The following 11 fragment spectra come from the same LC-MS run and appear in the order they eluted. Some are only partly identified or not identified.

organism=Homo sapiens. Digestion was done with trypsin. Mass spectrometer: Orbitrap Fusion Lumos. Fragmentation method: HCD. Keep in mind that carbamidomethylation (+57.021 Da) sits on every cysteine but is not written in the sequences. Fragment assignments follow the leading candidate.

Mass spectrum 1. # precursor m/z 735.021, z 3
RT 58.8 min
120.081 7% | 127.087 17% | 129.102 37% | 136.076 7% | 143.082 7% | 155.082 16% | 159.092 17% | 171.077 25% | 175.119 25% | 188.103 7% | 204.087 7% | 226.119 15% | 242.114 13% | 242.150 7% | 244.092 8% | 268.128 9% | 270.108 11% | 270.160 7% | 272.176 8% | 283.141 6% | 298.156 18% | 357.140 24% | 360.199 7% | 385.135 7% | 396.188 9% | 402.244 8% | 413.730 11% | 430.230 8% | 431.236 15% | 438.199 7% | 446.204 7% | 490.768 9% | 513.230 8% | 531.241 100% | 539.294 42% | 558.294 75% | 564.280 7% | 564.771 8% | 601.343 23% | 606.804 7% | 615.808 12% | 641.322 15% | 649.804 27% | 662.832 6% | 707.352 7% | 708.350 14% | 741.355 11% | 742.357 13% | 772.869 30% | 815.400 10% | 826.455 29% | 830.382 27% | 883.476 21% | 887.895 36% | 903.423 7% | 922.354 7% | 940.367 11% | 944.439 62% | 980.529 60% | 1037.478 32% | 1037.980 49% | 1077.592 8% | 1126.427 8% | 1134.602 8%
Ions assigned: 175.12 y1 +R; 402.24 y3 +VQ; 558.29 y9++; 615.81 y10++ +D; 708.35 y12++ +GQ; 772.87 y13++ +E; 830.38 y14++ +D; 887.90 y15++ +D; 944.44 y16++ +L; 1037.48 y17++ +W; 606.80 y10-H2O++; 298.16 b2-NH3; 159.09 imm W; 1037.98 y17++ 13C
Interpretation: KWLDDEGQDGLREEEVQR isolated at M+1, almost certain
Species: Homo sapiens; Order not shown by the fragments: G7-Q8, G10-E15, V16-Q17

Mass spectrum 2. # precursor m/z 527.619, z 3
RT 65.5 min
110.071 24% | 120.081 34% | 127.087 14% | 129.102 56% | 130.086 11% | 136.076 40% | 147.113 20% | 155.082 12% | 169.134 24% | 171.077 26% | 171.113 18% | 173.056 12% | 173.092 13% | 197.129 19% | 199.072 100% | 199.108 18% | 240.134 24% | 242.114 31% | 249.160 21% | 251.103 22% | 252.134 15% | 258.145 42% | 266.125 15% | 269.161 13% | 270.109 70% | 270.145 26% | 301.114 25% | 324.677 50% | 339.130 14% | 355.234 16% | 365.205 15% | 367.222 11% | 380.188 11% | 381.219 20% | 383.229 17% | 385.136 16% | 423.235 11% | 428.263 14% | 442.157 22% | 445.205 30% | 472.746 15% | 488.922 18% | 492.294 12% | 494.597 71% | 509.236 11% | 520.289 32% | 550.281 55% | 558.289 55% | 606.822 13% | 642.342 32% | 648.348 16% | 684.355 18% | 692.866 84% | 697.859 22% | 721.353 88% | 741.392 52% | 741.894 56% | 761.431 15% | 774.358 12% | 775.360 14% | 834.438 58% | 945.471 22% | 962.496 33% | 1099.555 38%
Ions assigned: 147.11 y1 +K; 445.21 y4 +D(-h2o)SN; 558.29 y5 +L; 721.35 y6 +Y; 834.44 y7 +L; 962.50 y8 +Q; 1099.56 y9 +H; 550.28 y9++; 606.82 y10++ +I; 642.34 y11++ +A; 692.87 y12++ +T; 741.39 y13++ +P; 494.60 y13+++; 197.13 b2 +VP; 129.10 y1-H2O; 130.09 y1-NH3; 945.47 y8-NH3; 472.75 y8-H2O++; 684.36 y12-NH3++; 365.21 b7-H2O++; 169.13 a2; 155.08 internal-TA-H2O; 171.11 internal-PT-CO; 173.09 internal-TA; 199.11 internal-PT; 252.13 internal-PTA-H2O; 266.13 internal-HQ; 270.15 internal-PTA; 383.23 internal-PTAI; 423.24 internal-TAIH; 492.29 internal-IHQL; 520.29 internal-PTAIH; 648.35 internal-PTAIHQ; 110.07 imm H; 136.08 imm Y; 741.89 y13++ 13C
Interpretation: VPTAIHQLYLD(-h2o)SNK, about even; else VPTAIHQLYLDS(-h2o)NK, about even
Species: Homo sapiens

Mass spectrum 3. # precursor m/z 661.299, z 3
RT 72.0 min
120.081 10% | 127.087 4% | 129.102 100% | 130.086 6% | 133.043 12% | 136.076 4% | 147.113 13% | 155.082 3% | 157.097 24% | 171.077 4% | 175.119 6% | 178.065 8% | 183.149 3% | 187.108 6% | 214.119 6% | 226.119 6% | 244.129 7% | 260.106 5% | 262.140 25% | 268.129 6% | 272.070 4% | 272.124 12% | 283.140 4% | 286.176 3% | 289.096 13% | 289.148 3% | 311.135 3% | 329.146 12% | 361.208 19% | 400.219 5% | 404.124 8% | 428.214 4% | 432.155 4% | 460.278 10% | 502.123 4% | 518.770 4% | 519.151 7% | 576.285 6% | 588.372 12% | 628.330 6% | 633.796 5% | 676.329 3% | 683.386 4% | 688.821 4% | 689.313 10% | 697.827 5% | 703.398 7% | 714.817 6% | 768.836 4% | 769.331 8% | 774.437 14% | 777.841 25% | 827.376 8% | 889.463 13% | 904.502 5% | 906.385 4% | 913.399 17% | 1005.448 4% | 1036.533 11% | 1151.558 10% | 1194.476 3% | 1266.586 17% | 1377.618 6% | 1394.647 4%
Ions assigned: 147.11 y1 +K; 262.14 y2 +D; 361.21 y3 +V; 460.28 y4 +V; 588.37 y5 +K; 703.40 y6 +D; 774.44 y7 +A; 889.46 y8 +D; 1036.53 y9 +F; 518.77 y9++; 1151.56 y10 +D; 576.29 y10++; 1266.59 y11 +D; 633.80 y11++; 1394.65 y12 +Q; 697.83 y12++; 777.84 y13++ +C; 827.38 y14++ +V; 913.40 y16++ +GD; 157.10 b2 +GV; 214.12 b3 +G; 329.15 b4 +D; 428.21 b5 +V; 130.09 y1-NH3; 244.13 y2-H2O; 286.18 y5-NH3++; 1377.62 y12-NH3; 688.82 y12-H2O++; 689.31 y12-NH3++; 768.84 y13-H2O++; 769.33 y13-NH3++; 311.14 b4-H2O; 129.10 a2; 400.22 a5; 260.11 internal-VC; 272.12 internal-VGD; 289.10 internal-CQ; 404.12 internal-CQD; 432.16 internal-GDVC; 519.15 internal-CQDD; 120.08 imm F; 133.04 imm C(cam)
Interpretation: GVGDVCQDDFDADKVVDK, almost certain
Species: Homo sapiens; Specificity: one end was not made by the enzyme; Order not shown by the fragments: G1-V2

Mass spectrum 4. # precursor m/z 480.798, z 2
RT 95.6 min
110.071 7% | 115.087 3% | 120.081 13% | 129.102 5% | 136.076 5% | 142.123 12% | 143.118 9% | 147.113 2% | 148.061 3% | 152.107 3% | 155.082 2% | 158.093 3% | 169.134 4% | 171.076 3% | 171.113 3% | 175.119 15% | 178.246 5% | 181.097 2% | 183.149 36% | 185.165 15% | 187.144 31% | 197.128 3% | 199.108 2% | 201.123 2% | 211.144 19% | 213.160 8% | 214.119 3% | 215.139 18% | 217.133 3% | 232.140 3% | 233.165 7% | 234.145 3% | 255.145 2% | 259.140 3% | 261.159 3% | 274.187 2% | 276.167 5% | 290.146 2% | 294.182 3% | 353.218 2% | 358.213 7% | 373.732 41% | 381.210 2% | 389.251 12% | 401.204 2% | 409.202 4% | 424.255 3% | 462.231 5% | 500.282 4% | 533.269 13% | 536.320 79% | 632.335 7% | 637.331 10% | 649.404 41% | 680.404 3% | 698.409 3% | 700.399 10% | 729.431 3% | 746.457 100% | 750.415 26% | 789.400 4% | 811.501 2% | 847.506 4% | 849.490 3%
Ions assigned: 175.12 y1 +R; 276.17 y2 +T; 389.25 y3 +L; 536.32 y4 +F; 649.40 y5 +L; 746.46 y6 +P; 373.73 y6++; 847.51 y7 +T; 424.26 y7++; 215.14 b2 +IT; 158.09 y1-NH3; 259.14 y2-NH3; 729.43 y6-NH3; 197.13 b2-H2O; 294.18 b3-H2O; 187.14 a2; 171.11 internal-TP-CO; 181.10 internal-TP-H2O; 183.15 internal-PL-CO; 199.11 internal-TP; 211.14 internal-PL; 233.17 internal-LF-CO; 261.16 internal-LF; 358.21 internal-PLF; 120.08 imm F
Interpretation: ITPLFLTR, almost certain
Species: Homo sapiens; Specificity: one end was not made by the enzyme; Order not shown by the fragments: none

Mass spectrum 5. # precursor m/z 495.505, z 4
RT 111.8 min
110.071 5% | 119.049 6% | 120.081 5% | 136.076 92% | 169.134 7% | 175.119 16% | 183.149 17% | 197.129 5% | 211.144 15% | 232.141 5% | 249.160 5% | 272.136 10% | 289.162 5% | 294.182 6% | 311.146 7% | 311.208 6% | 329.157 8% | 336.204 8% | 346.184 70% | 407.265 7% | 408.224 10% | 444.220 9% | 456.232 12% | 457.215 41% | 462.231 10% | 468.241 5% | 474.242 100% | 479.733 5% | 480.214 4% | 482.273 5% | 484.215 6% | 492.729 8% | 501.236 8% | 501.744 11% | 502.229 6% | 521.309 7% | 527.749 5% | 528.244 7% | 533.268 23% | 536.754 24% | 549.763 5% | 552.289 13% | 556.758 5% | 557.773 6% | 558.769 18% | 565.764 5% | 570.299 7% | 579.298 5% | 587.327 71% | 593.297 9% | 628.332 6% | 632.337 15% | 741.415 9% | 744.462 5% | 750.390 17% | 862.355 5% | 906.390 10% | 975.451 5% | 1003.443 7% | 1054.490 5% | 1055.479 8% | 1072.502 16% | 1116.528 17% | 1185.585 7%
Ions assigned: 175.12 y1 +R; 289.16 y2 +N; 346.18 y3 +G; 474.24 y4 +Q; 587.33 y5 +L; 750.39 y6 +Y; 565.76 y9++ +E(al)NL; 211.14 b2 +IP; 407.27 b4 +PV; 521.31 b5 +N; 1116.53 b10; 272.14 y2-NH3; 329.16 y3-NH3; 456.23 y4-H2O; 457.22 y4-NH3; 570.30 y5-NH3; 556.76 y9-H2O++; 183.15 a2; 169.13 internal-PV-CO; 197.13 internal-PV; 294.18 internal-PPV; 408.22 internal-PPVN; 136.08 imm Y
Interpretation: IPPVNTNLENLYLQGNR plus an aluminium ion in place of three protons (+23.958 Da), site not determined, highly likely
Species: Homo sapiens

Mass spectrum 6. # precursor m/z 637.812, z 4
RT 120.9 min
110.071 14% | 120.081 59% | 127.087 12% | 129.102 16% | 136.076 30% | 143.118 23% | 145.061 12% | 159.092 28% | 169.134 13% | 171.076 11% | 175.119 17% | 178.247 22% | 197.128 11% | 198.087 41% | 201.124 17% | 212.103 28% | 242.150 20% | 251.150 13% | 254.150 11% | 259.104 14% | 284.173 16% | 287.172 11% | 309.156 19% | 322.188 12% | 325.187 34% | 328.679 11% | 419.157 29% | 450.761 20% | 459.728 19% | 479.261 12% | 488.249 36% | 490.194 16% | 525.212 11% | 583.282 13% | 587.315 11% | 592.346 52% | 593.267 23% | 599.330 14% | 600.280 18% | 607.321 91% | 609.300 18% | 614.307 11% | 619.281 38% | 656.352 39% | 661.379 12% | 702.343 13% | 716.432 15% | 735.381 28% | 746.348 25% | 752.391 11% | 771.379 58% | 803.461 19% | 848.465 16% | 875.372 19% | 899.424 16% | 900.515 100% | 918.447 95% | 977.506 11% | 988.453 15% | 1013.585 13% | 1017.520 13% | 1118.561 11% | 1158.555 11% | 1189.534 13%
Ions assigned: 284.17 y2 +HK; 599.33 y5 +PFA; 656.35 y6 +G; 328.68 y6++; 771.38 y7 +N(deam); 918.45 y8 +F; 459.73 y8++; 1017.52 y9 +V; 1118.56 y10 +T; 145.06 b2 +GS; 1189.53 b11; 129.10 y1-H2O; 1158.56 y20-NH3++; 198.09 b3-H2O; 110.07 imm H; 120.08 imm F; 136.08 imm Y
Interpretation: GSAVCVYHLSDIQTVFN(deam)GPFAHK, highly likely
Species: Homo sapiens; Order not shown by the fragments: G1-S2, A3-D11, I12-Q13, P19-A21, H22-K23

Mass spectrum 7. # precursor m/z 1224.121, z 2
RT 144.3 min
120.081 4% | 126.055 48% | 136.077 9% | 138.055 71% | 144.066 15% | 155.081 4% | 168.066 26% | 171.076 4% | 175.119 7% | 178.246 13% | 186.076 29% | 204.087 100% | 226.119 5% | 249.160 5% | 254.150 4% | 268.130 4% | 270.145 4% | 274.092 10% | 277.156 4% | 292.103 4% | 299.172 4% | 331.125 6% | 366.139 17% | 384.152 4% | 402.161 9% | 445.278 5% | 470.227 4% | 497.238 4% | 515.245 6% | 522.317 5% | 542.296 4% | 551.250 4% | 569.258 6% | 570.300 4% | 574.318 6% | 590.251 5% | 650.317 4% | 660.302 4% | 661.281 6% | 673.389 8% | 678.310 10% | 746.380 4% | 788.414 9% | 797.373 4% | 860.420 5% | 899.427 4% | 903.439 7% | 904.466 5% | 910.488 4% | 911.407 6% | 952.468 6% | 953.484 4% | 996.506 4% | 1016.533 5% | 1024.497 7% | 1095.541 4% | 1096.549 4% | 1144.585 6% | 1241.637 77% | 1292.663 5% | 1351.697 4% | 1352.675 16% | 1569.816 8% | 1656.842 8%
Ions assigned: 445.28 y4; 574.32 y5 +E; 673.39 y6 +V; 788.41 y7 +D; 903.44 y8 +D; 1016.53 y9 +L; 1144.59 y11 +GA; 1241.64 y12 +P; 1569.82 y15 +SLQ; 1656.84 y16 +S; 277.16 b2 +YL; 678.31 b6; 1351.70 y13-H2O; 1352.68 y13-NH3; 590.25 b5-NH3; 660.30 b6-H2O; 661.28 b6-NH3; 860.42 b8-H2O; 249.16 a2; 650.32 a6; 226.12 internal-PGA; 299.17 internal-NAL; 331.13 internal-SEN; 402.16 internal-SENA; 569.26 internal-PGALDD; 136.08 imm Y
Interpretation: YLSENALSSLQPGALDDVENLAK, almost certain
Species: Homo sapiens; Specificity: one end was not made by the enzyme; Order not shown by the fragments: Y1-L2, S3-A6, S9-Q11, G13-A14, N20-K23

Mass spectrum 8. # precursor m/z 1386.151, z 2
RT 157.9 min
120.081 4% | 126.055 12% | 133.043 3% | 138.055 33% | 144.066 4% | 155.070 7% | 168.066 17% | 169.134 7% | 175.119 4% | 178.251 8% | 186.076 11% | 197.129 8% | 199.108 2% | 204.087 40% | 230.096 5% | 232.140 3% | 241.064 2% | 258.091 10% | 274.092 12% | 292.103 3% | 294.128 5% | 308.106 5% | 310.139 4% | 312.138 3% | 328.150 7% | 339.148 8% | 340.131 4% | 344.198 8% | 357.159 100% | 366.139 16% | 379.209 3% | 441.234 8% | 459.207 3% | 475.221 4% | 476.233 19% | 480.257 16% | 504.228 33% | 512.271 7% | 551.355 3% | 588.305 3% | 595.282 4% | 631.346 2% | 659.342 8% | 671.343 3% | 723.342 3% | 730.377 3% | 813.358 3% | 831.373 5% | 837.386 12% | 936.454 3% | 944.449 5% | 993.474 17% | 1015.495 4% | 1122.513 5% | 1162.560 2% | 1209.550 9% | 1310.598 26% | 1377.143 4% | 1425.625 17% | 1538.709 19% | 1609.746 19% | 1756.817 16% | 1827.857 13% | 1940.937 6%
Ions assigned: 175.12 y1 +R; 232.14 y2 +G; 379.21 y3 +F; 480.26 y4 +T; 595.28 y5 +D; 723.34 y6 +Q; 837.39 y7 +N; 936.45 y8 +V; 993.47 y9 +G; 1122.51 y10 +E; 1209.55 y11 +S; 1310.60 y12 +T; 1425.63 y13 +D; 1538.71 y14 +L; 1609.75 y15 +A; 1756.82 y16 +F; 1827.86 y17 +A; 1940.94 y18 +L; 258.09 b2 +CP; 357.16 b3 +V; 504.23 b4 +F; 831.37 b7 +PTE; 944.45 b8 +L; 1015.50 b9 +A; 1162.56 b10 +F; 339.15 b3-H2O; 813.36 b7-H2O; 133.04 a1; 230.10 a2; 476.23 a4; 1377.14 p-H2O++; 169.13 internal-PV-CO; 197.13 internal-PV; 199.11 internal-PT; 310.14 internal-PTE-H2O; 328.15 internal-PTE; 344.20 internal-PVF; 441.23 internal-PTEL; 475.22 internal-FPTE; 512.27 internal-PTELA; 659.34 internal-PTELAF; 671.34 internal-PVFPTE; 120.08 imm F
Interpretation: CPVFPTELAFALDTSEGVNQDTFGR, almost certain
Species: Homo sapiens; Specificity: one end was not made by the enzyme; Order not shown by the fragments: C1-P2, P5-E7

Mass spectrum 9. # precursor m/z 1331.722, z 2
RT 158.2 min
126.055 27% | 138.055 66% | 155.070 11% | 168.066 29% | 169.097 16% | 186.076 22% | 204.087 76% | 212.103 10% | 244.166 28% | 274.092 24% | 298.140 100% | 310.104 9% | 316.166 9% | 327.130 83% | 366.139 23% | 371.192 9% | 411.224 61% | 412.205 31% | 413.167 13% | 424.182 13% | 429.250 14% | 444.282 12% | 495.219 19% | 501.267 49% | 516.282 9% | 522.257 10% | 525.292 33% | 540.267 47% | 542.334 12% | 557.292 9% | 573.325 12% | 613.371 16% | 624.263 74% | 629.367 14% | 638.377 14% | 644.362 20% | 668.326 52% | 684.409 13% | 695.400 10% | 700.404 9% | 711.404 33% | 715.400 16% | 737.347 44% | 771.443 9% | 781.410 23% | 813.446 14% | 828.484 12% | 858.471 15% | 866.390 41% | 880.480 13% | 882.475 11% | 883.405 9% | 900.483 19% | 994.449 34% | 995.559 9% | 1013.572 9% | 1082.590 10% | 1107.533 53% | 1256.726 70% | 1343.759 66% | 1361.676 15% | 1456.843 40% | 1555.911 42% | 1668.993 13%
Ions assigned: 244.17 y2 +PK; 444.28 y4 +SL; 573.33 y5 +E; 644.36 y6 +A; 715.40 y7 +A; 828.48 y8 +L; 1256.73 y12; 1343.76 y13 +S; 1456.84 y14 +L; 1555.91 y15 +V; 1668.99 y16 +I; 212.10 b2 +(+26)-NA; 327.13 b3 +D; 424.18 b4 +P; 495.22 b5 +A; 624.26 b6 +E; 737.35 b7 +L; 866.39 b8 +E; 994.45 b9 +Q; 1107.53 b10 +I; 310.10 b3-NH3; 169.10 internal-PA; 298.14 internal-PAE; 316.17 internal-PAF; 371.19 internal-LEQ; 411.22 internal-PAEL; 413.17 internal-DPAE; 429.25 internal-PAFI; 540.27 internal-PAELE; 542.33 internal-PAFIL; 613.37 internal-PAFILA; 668.33 internal-PAELEQ
Interpretation: (+26)-NADPAELEQIVLSPAFILAAESLPK, highly likely
Species: Homo sapiens; Order not shown by the fragments: N1-A2, P14-I17, S22-L23, P24-K25

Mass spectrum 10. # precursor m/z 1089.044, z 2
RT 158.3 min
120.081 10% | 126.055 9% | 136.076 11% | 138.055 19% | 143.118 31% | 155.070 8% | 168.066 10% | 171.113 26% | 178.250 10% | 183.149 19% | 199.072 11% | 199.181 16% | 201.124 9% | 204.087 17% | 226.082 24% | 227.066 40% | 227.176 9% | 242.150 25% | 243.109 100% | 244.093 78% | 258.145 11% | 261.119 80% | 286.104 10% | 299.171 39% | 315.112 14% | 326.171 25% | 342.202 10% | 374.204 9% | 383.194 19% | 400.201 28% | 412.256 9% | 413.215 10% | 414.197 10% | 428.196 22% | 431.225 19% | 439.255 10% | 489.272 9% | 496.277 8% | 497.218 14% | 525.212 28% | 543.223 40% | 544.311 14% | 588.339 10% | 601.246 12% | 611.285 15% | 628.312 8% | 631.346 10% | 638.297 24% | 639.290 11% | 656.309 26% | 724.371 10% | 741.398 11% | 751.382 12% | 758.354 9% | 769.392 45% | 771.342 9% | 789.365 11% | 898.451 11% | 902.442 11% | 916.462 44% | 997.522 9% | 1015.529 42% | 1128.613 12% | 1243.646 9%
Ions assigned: 261.12 y2 +QN; 374.20 y3 +L; 431.23 y4 +G; 544.31 y5 +I; 631.35 y6 +S; 315.11 b3 +CGP; 428.20 b4 +I; 543.22 b5 +D; 656.31 b6 +L; 769.39 b7 +L; 916.46 b8 +F; 1015.53 b9 +V; 1128.61 b10 +L; 1243.65 b11 +D; 243.11 y2-H2O; 244.09 y2-NH3; 413.22 y4-H2O; 414.20 y4-NH3; 525.21 b5-H2O; 638.30 b6-H2O; 751.38 b7-H2O; 898.45 b8-H2O; 997.52 b9-H2O; 400.20 a4; 628.31 a6; 741.40 a7; 143.12 internal-IG-CO; 171.11 internal-IG; 199.18 internal-LL-CO; 201.12 internal-SI; 227.18 internal-LL; 242.15 internal-LQ; 258.15 internal-SIG; 299.17 internal-GLQ; 326.17 internal-PID; 342.20 internal-IDL; 383.19 internal-GPID; 412.26 internal-IGLQ; 439.26 internal-PIDL; 489.27 internal-DLLF; 120.08 imm F
Interpretation: CGPIDLLFVLDSSESIGLQN, almost certain
Species: Homo sapiens; Specificity: one end was not made by the enzyme; Order not shown by the fragments: C1-P3, S12-E14, Q19-N20

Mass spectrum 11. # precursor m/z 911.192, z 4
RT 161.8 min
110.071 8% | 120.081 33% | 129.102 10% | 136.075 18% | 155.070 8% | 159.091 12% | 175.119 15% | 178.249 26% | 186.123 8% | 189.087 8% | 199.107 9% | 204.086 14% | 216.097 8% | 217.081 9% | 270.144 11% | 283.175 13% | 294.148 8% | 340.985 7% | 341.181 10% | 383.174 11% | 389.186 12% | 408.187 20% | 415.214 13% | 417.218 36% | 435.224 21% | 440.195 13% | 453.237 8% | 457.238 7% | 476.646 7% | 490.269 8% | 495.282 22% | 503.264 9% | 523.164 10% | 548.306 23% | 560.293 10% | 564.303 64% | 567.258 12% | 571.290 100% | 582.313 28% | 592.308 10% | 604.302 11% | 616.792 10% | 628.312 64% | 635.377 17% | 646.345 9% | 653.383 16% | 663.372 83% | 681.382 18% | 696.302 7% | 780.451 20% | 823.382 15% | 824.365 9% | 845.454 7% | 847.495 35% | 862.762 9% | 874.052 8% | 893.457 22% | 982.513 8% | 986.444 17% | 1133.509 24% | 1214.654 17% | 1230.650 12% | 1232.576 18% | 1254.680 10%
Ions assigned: 415.21 y3 +HMK; 1214.65 y10; 217.08 b2 +TD; 823.38 b7; 986.44 b8 +Y; 1133.51 b9 +F; 567.26 b9++; 1232.58 b10 +V; 616.79 b10++; 129.10 y1-H2O; 189.09 a2; 110.07 imm H; 120.08 imm F; 136.08 imm Y
Interpretation: TDCPIHVYFVLDTSESVTM(ox)QSPTDILLFHMK isolated at M+1, less likely; else TDCPIHVYFVLDTSESVTMQSPTDILLFHM(ox)K isolated at M+1, less likely